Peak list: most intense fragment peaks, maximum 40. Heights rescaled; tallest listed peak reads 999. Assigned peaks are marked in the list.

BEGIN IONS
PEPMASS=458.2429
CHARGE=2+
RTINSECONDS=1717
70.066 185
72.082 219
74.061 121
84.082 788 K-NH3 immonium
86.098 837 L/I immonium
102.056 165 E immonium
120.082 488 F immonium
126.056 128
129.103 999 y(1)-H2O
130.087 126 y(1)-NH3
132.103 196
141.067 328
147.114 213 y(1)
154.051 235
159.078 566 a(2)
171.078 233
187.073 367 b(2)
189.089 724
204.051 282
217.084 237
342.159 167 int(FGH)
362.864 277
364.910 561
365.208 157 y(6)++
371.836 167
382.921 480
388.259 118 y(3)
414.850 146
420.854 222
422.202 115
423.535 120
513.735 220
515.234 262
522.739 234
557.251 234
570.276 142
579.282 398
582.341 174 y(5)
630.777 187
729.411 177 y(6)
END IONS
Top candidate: GEFGHIQK, 99%
Modified residues: none
Chemical formula: C41H62N12O12
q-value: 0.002
From protein: CCHC-type zinc finger nucleic acid binding protein (CNBP, P62633)
Residues the ladder does not order: G1-E2, G4-H5, I6-Q7

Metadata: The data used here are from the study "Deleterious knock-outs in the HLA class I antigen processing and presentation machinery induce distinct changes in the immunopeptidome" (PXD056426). The sample originates from Homo sapiens. Sample conditions: strain: HAP1; material: cultured cells; extract: HLA class I immunopeptides (W6/32 immunoprecipitation). Keep in mind that nobody digested this sample with a protease before measuring it. Data were collected with HCD fragmentation on Q Exactive HF.